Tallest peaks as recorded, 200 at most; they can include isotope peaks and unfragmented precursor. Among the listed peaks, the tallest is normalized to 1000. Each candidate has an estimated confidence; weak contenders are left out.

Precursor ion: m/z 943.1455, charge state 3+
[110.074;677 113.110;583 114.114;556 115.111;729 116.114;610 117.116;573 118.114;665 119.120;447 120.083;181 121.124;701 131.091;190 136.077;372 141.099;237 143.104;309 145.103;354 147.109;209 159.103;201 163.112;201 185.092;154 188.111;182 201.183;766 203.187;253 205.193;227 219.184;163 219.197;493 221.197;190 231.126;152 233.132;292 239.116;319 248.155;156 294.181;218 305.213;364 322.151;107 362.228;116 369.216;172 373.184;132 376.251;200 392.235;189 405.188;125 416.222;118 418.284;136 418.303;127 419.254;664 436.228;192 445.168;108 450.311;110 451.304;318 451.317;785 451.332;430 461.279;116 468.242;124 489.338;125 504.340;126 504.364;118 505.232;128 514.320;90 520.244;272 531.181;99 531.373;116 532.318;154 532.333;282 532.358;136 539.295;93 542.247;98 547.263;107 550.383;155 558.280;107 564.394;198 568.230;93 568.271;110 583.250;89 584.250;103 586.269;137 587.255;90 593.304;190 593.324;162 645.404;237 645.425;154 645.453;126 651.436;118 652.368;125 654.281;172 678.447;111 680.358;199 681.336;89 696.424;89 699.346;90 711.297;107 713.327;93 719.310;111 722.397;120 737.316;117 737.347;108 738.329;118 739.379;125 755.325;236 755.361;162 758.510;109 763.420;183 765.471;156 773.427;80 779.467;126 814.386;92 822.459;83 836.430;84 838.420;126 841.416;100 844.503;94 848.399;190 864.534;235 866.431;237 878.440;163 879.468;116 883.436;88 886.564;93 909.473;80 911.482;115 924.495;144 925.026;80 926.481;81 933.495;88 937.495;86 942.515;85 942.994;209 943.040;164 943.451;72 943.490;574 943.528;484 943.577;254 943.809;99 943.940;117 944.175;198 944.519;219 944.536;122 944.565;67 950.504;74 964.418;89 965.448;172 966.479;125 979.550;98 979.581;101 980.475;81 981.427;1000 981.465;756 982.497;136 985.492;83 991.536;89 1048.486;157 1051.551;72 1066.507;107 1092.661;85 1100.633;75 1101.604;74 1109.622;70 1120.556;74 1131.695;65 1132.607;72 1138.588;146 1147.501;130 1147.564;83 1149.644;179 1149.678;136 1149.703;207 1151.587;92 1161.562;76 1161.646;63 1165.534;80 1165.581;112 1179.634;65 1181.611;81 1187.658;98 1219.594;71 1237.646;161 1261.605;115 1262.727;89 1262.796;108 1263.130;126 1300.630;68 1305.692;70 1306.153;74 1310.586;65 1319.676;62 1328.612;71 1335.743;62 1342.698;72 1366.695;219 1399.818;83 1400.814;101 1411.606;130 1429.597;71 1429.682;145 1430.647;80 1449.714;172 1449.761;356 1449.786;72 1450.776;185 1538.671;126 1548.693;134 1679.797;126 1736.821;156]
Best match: THTQDATPLTLGQEFSGYTTQVK(itraq8)
Probability: 60%
Annotated peaks: 110.074: imm H; 113.110: reporter ion; 114.114: reporter ion; 115.111: reporter ion; 116.114: reporter ion; 117.116: reporter ion; 118.114: reporter ion; 119.120: reporter ion; 136.077: imm Y; 239.116: b2; 305.213: tag ion; 322.151: b3-H2O; 451.317: y1; 550.383: y2; 583.250: b5; 654.281: b6; 678.447: y3; 737.316: b7-H2O; 755.325: b7; 965.448: b18-H2O 2+; 1048.486: b10-H2O; 1066.507: b10; 1100.633: y7; 1187.658: y8; 1219.594: b12-NH3

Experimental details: The biological source of the sample is Arachis hypogaea. Digestion was done with trypsin. For these measurements the instrument was TripleTOF 5600.